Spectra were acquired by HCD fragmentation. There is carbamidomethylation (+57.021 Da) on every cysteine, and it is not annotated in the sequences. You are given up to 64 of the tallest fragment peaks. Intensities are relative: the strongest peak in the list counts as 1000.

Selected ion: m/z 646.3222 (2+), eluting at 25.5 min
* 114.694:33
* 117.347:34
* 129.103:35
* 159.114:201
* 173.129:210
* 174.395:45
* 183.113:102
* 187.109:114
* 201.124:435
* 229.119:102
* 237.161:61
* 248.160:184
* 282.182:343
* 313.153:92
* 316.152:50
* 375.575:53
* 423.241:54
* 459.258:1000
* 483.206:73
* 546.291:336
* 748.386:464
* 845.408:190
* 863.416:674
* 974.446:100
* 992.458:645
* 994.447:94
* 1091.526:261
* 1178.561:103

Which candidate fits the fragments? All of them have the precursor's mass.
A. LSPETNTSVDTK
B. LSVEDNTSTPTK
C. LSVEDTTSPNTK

C, namely LSVEDTTSPNTK.

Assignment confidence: high
Peak identities: 129.103: y1-H2O | 159.114: SV-CO internal | 173.129: a2 | 183.113: b2-H2O | 187.109: SV internal | 201.124: b2 | 229.119: VE internal | 248.160: y2 | 282.182: b3-H2O | 313.153: PNT internal | 316.152: SVE internal | 459.258: y4 | 546.291: y5 | 748.386: y7 | 845.408: y8-H2O | 863.416: y8 | 974.446: y9-H2O | 992.458: y9 | 1091.526: y10 | 1178.561: y11